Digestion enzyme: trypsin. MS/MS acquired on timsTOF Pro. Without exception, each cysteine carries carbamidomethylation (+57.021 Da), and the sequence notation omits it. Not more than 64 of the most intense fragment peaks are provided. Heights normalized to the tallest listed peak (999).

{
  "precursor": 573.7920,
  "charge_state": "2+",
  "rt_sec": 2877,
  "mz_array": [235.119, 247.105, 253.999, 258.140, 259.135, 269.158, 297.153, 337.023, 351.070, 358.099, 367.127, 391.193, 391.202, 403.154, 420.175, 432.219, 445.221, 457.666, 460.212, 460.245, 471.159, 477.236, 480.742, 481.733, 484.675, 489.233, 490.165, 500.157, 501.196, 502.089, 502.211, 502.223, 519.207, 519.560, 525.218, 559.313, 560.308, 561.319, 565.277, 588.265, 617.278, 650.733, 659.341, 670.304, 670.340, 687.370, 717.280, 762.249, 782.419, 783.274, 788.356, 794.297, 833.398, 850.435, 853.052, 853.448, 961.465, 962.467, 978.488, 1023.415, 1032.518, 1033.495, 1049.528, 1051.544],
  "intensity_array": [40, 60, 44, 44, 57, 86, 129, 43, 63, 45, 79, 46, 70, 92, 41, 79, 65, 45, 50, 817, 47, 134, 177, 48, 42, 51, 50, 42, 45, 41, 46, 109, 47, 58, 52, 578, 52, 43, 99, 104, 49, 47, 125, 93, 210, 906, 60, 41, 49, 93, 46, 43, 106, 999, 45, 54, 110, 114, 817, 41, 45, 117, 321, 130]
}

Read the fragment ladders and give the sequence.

The precursor ion at m/z 573.7920 carries charge 2+, so its neutral mass is 1145.569 Da.

Take water plus a proton (19.018) as the start and read the y series from the C-terminus:
y(n) 460.245: +441.227 = residues not identified by this step
y(n) 559.313: +99.068 = V
y(n) 687.370: +128.057 = Q
y(n) 850.435: +163.065 = Y
y(n) 978.488: +128.053 = Q
y(n) 1049.528: +71.040 = A
Remaining mass between the last y ion and MH+: 97.05 = P

b ladder from the N-terminus, baseline proton = 1.007:
b(n) 297.153: +296.146 = residues not identified by this step
b(n) 460.212: +163.059 = Y
b(n) 588.265: +128.053 = Q

Partial sequence: PAQYQV(441.227 Da).

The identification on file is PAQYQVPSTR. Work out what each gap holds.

PSTR accounts for the 441.227 gap (calc. 441.234).
Calculated mass 1145.583 Da; observed 1145.569 Da.

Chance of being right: 0.99
Peak identities: 259.14 is y2-NH3, 269.16 is a3, 297.15 is b3, 391.19 is int YQV, 432.22 is a4, 460.21 is b4, 460.25 is y4, 480.74 is y8-H2O++, 559.31 is y5, 565.28 is precursor-NH3++, 588.27 is b5, 670.30 is b6-NH3, 670.34 is y6-NH3, 687.37 is y6, 833.40 is y7-NH3, 850.44 is y7, 961.47 is y8-NH3, 962.47 is y8-NH3 13C, 978.49 is y8, 1049.53 is y9